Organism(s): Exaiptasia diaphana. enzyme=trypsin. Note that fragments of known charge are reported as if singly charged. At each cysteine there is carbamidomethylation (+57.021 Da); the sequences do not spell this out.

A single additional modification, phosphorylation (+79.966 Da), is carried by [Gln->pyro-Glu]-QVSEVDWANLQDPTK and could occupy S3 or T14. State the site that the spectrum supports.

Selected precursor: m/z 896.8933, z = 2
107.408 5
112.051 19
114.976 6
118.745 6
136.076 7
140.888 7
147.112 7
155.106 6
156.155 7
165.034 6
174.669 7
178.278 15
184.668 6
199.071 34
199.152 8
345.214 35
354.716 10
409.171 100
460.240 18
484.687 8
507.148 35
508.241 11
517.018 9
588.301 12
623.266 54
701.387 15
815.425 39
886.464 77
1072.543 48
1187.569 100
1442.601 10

With the modification at S3, the peptide reads [Gln->pyro-Glu]-QVS[Phospho]EVDWANLQDPTK. y8 at 886.464, y9 at 1072.543 and y10 at 1187.569 can be matched with the modification on S3, but not with it on T14.

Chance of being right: 0.99
Matched peaks: 1187.569 = y10, 409.171 = b4-H3PO4, 886.464 = y8, 623.266 = b6-H3PO4, 1072.543 = y9, 815.425 = y7, 507.148 = b4, 345.214 = y3, 460.240 = y4, 701.387 = y6, 588.301 = y5, 508.241 = b5-H3PO4, 147.112 = y1